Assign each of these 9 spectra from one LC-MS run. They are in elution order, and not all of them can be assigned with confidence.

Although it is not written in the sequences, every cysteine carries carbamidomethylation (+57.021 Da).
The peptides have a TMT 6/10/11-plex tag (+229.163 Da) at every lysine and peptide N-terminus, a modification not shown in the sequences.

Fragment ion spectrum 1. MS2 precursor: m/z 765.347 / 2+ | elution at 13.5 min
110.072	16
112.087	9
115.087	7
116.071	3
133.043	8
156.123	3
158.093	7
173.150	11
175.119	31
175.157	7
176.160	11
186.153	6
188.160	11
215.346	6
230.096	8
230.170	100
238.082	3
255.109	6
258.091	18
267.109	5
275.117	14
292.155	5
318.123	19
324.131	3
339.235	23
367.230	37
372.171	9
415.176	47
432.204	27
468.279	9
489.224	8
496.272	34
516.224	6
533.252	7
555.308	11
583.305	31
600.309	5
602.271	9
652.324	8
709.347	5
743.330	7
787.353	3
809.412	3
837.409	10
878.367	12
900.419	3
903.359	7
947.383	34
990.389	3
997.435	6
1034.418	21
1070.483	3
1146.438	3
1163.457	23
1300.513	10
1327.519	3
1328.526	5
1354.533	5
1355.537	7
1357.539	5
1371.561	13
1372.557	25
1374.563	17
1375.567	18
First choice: none found

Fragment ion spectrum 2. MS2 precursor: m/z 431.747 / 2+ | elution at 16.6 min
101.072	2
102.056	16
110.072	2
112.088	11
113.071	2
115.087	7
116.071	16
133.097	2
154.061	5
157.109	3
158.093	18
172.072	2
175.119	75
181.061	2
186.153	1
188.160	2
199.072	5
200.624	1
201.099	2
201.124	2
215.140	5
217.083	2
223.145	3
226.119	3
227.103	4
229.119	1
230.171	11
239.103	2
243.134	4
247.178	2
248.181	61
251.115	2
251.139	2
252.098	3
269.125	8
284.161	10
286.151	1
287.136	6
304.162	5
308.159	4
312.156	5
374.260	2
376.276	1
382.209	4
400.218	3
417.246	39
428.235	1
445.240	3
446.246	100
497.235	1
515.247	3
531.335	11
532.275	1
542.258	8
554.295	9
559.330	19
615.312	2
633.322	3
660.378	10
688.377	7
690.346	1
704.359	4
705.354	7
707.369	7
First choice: unidentified

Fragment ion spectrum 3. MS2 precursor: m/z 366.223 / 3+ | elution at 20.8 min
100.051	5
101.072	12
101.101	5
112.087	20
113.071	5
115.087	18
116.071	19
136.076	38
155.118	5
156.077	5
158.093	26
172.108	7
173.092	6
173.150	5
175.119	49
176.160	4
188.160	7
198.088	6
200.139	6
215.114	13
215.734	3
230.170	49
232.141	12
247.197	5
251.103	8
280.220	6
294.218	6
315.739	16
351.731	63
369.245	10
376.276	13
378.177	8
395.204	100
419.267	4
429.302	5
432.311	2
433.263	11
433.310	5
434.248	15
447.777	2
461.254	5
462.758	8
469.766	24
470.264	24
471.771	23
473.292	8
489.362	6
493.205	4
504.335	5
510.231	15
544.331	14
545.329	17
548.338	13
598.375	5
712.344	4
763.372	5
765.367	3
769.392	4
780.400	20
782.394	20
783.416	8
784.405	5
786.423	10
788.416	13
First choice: not identified

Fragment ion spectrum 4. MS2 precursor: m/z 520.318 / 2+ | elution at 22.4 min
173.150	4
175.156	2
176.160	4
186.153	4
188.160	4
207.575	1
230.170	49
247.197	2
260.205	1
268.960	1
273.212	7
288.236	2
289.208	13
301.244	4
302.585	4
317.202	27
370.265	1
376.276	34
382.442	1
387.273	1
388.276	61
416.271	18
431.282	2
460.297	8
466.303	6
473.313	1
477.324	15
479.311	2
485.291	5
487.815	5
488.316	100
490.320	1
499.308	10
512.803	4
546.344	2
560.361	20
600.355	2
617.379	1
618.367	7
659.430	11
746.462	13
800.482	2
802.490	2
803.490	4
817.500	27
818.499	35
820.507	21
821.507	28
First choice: unidentified

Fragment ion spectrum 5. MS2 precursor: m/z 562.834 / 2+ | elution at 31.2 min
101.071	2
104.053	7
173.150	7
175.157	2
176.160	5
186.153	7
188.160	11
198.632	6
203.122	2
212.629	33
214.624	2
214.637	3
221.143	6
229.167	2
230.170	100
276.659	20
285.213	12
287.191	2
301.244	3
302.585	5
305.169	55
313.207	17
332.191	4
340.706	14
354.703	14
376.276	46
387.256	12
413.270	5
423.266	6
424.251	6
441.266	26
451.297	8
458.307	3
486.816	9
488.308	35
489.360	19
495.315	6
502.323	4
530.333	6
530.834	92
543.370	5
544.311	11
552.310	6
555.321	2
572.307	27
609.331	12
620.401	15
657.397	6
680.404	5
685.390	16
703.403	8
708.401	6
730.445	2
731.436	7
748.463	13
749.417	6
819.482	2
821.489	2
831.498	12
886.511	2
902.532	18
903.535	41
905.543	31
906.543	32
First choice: no peptide assigned

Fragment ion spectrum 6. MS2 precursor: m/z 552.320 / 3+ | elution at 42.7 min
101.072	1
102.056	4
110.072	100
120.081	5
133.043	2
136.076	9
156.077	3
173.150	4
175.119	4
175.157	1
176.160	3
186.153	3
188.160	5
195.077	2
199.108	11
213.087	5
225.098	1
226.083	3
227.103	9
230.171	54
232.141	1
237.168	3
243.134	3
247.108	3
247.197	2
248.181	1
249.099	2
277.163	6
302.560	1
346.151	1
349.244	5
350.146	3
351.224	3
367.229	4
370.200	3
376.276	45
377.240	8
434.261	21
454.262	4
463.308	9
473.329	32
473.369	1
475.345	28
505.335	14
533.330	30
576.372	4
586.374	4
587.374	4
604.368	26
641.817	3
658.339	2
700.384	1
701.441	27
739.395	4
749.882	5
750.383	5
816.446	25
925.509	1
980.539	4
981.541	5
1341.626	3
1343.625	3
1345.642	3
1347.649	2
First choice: unknown

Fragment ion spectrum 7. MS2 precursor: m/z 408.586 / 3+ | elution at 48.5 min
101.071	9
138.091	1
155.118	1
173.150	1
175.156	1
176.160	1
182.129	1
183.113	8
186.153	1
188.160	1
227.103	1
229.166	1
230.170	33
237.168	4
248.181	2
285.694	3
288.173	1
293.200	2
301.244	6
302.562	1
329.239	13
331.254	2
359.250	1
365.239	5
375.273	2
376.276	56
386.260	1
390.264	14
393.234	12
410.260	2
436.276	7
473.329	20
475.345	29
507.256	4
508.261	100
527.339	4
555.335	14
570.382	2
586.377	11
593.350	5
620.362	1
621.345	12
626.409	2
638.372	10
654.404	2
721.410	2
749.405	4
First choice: no reliable match

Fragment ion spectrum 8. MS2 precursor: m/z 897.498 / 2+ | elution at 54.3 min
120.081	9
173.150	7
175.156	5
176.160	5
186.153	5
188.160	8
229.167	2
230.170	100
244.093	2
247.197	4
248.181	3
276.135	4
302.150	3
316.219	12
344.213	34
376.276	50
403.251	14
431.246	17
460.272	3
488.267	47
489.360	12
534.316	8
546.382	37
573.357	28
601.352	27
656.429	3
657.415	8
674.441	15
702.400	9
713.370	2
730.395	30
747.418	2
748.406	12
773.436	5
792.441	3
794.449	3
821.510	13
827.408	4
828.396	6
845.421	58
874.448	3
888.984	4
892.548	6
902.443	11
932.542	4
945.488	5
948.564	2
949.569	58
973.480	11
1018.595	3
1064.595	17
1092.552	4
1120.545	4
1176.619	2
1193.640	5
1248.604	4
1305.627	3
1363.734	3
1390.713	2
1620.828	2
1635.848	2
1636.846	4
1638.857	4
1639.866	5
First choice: NSGIENGAFQGLK via the M+1 peak
Estimated confidence: 90%
Next best: none found
Fragment assignments: intact tag at 230.170, y7 at 949.569, y1 at 376.276, b3 at 488.267, y3 at 546.382, b1 at 344.213, b5 at 730.395, a4 at 573.357, b4 at 601.352, b2 at 431.246, y4 at 674.441, a2 at 403.251, y5 at 821.510, y2 at 489.360, a1 at 316.219, a5 at 702.400, F immonium at 120.081, y4-NH3 at 657.415, y6 at 892.548, int(FQ) at 276.135, y7-NH3 at 932.542, b6-NH3 at 827.408, a3 at 460.272, y4-H2O at 656.429, int(EN) at 244.093, b5-NH3 at 713.370

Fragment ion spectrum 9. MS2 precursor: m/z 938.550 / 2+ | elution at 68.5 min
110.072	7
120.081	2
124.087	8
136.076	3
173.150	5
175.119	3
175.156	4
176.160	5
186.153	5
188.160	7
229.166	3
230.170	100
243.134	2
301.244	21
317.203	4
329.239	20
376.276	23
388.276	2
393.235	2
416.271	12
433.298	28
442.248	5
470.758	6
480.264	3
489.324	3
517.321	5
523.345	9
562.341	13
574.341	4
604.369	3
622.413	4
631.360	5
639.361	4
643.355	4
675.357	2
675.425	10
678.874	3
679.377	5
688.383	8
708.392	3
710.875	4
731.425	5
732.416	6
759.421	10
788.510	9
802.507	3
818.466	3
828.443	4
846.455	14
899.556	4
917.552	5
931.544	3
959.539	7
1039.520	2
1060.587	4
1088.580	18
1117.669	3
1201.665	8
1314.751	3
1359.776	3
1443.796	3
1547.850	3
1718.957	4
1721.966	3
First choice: VIIQEM[Oxidation]LEEIGK
Estimated confidence: 45%
Next best: VIIQEM[Oxidation]LEIEGK (confidence 15%)
Fragment assignments, assuming the first: intact tag at 230.170, y2 at 433.298, y1 at 376.276, a1 at 301.244, b1 at 329.239, y2-NH3 at 416.271, y4 at 675.425, b8 at 1201.665, b6 at 959.539, y6 at 917.552, y11 at 1547.850, a6 at 931.544, b10 at 1443.796

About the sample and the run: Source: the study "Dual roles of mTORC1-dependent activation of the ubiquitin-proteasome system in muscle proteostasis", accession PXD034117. The origin of the sample is Mus musculus. The digestion used trypsin. The instrument in this experiment was Q Exactive HF.